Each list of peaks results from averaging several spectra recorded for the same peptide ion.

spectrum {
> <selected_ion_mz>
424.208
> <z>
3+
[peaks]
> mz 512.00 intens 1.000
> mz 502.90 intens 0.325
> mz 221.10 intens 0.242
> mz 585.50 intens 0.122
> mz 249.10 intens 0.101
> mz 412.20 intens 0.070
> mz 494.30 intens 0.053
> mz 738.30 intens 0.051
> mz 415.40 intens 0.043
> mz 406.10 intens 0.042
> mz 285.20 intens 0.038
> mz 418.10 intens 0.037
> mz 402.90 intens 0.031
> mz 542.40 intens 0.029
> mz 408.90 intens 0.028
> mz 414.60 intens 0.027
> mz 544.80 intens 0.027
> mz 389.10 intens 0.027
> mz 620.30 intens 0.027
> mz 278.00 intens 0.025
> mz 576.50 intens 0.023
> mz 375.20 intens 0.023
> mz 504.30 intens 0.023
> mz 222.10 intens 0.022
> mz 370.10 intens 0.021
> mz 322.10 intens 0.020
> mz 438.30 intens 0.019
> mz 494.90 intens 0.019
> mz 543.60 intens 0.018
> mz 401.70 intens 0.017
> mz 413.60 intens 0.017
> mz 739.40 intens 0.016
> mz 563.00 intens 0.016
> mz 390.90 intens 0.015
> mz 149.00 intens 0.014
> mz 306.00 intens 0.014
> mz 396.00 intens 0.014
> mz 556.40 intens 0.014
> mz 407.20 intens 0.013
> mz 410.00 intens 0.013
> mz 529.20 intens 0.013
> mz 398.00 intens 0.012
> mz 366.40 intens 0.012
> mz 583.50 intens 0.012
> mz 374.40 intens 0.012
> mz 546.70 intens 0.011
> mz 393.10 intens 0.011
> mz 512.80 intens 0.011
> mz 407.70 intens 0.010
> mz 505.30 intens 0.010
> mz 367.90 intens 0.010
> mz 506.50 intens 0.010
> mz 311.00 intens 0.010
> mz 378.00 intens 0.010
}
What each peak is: y3 +LDK = 375.20, y4 +E = 504.30, y6 +SF = 738.30, y8++ +FH = 512.00, y9++ +F = 585.50, b2 +TF = 249.10, b5 +FHS = 620.30, y8-H2O++ = 502.90, a2 = 221.10, y6 M+1 = 739.40
Match: TFFHSFELDK, probability 0.99
PTMs: none
Formula: C61H83N13O17
Calculated mass: 1269.6030 Da
Share of listed intensity explained: 68%
Bond coverage: 6 of 9
Source protein: Actin-binding protein wsp1 (wsp1, O36027)
Taxon: Schizosaccharomyces pombe
Order not shown by the fragments: F3-H4, L8-K10

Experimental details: Organism(s): Schizosaccharomyces pombe. Dissociation method: CID. Expect fragment mass errors of up to 0.5 m/z.